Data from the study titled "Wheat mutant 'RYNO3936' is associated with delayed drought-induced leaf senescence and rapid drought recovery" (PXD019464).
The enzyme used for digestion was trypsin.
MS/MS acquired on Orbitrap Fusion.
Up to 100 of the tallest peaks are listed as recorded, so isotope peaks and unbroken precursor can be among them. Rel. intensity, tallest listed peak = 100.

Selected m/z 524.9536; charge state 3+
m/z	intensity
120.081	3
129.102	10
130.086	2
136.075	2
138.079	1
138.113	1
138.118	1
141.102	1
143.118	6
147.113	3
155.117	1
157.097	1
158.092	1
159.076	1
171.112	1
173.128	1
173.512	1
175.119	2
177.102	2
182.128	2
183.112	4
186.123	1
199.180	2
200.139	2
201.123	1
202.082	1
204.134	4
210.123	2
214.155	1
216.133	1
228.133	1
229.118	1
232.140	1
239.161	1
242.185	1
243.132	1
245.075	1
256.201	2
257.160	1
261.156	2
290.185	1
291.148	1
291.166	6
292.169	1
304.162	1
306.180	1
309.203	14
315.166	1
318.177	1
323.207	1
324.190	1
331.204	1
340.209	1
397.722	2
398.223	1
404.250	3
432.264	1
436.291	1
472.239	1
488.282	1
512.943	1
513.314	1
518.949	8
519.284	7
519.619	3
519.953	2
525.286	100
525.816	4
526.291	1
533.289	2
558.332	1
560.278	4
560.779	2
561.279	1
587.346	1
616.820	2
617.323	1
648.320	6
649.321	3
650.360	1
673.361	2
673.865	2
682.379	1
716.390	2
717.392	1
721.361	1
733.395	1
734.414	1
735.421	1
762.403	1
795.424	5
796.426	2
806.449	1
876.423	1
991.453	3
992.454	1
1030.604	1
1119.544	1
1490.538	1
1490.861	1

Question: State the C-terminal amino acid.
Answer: K (lysine).

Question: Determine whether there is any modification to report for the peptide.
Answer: No modifications to list.

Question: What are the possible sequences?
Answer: QVILKDDIDEISGK
Estimated confidence: near certain

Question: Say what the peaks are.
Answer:
  147.11 y1
  204.13 y2
  291.17 y3
  404.25 y4
  533.29 y5
  648.32 y6
  876.42 y8
  991.45 y9
  1119.54 y10
  560.28 y10^2
  616.82 y11^2
  673.36 y12^2
  228.13 b2
  129.10 y1-18
  130.09 y1-17
  186.12 y2-18
  210.12 b2-18
  323.21 b3-18
  324.19 b3-17
  436.29 b4-18
  340.21 b6-18^2
  795.42 b7-17
  397.72 b7-18^2
  200.14 a2
  518.95 p-18^3
  472.24 internal LKDD
  292.17 y3 isotope
  398.22 b7-18^2 isotope
  519.28 p-18^3 isotope
  519.62 p-18^3 2nd isotope
  519.95 p-18^3 3rd isotope
  560.78 y10^2 isotope
  561.28 y10^2 2nd isotope
  617.32 y11^2 isotope
  649.32 y6 isotope
  673.87 y12^2 isotope
  796.43 b7-17 isotope
  992.45 y9 isotope

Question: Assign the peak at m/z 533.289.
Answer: m/z 533.289 is identified as y5, representing the last 5 residues (EISGK), charge 1+.

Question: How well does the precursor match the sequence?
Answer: Error -1.1 ppm vs. calculated m/z 524.9542.